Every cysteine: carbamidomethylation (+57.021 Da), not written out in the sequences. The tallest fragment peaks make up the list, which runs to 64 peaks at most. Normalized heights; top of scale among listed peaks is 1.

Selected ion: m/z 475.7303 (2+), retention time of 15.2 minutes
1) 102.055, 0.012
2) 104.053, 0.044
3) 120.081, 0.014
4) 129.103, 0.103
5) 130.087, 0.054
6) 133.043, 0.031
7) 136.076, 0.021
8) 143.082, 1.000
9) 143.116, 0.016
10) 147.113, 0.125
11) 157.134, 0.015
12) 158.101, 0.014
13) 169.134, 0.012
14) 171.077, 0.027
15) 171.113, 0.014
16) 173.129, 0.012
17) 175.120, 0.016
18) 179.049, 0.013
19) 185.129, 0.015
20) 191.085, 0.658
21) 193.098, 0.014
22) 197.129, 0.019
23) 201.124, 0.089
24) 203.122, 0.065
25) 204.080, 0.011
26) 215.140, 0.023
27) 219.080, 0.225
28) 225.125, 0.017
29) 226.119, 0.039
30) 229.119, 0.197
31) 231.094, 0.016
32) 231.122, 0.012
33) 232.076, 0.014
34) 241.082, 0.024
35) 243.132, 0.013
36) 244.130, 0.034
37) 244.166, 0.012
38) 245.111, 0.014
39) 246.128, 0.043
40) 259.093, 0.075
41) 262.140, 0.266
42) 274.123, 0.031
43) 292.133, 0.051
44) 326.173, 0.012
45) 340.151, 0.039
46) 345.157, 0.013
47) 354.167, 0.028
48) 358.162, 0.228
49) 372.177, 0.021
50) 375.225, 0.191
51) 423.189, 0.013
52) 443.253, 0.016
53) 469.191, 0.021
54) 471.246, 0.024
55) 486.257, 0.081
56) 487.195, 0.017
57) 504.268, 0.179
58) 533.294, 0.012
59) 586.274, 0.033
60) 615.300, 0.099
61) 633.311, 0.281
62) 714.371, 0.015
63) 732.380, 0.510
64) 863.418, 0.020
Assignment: SMVEELDK
Confidence: 99%
Modifications: none
Calculated mass: 949.4426 Da
Intensity explained: 68%
Bonds covered: 7 of 7
Termini: one end was not made by the enzyme
Order not fixed by the main ion series: none
Explained peaks: 102.055 imm(E), 104.053 imm(M), 129.103 y1-H2O, 130.087 y1-NH3, 147.113 y1, 191.085 a2, 201.124 VE-CO internal, 219.080 b2, 229.119 VE internal, 241.082 EE-H2O internal, 244.130 y2-H2O, 245.111 y2-NH3, 259.093 EE internal, 262.140 y2, 340.151 VEE-H2O internal, 354.167 EEL-H2O internal, 358.162 VEE internal, 372.177 EEL internal, 375.225 y3, 471.246 VEEL internal, 486.257 y4-H2O, 504.268 y4, 615.300 y5-H2O, 633.311 y5, 714.371 y6-H2O, 732.380 y6, 863.418 y7

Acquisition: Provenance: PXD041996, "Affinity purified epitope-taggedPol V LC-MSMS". organism=Arabidopsis thaliana. The sample: strain: T87 cell line; material: cultured cells; genotype: stably expressing 3xFLAG-10xHis-NRPE1 and GFP; extract: anti-FLAG affinity purified Pol V complex; medium: JPL3 medium. The digestion used trypsin. The instrument in this experiment was Q Exactive; ions were fragmented by HCD.